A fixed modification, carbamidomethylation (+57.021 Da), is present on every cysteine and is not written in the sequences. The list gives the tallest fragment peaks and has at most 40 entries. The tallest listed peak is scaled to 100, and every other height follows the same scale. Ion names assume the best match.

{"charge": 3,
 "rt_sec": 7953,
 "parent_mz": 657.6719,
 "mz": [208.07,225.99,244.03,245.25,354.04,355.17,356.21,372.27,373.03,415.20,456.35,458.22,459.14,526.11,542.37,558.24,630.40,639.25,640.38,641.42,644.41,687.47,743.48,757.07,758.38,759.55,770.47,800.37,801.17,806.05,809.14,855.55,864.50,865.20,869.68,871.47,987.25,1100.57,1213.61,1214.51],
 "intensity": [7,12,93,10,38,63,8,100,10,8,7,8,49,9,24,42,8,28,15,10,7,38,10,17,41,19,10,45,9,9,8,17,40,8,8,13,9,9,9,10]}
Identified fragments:
ion	m/z
y2 +PK	244.03
y3 +Q	372.27
y4 +S	459.14
y5 +V	558.24
y6 +E	687.47
y7 +A	758.38
y8 +L	871.47
b6	644.41
b7 +V	743.48
b9 +ED	987.25
b10 +L	1100.57
b11 +L	1213.61
b14(2+) +AEV	757.07
b15(2+) +S	800.37
b16(2+) +Q	864.50
y2-H2O	225.99
y3-H2O	354.04
y3-NH3	355.17
b16-H2O(2+)	855.55
y3-NH3 isotope	356.21
y7 isotope	759.55
Peptide: KEEDAAVEDLLAEVSQPK (99%)
Formula: C84H139N21O33
Mass error: +4.8 ppm
Intensity explained: 77%
Bond coverage: 10 of 17
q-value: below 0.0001
Measured neutral mass: 1969.994 Da

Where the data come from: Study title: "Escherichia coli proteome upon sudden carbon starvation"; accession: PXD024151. Biological source: Escherichia coli. Recorded for this sample: material: cells. Digestion: trypsin. Spectra were recorded on LTQ Orbitrap Elite using CID fragmentation. Fragment m/z values are accurate only to about 0.5.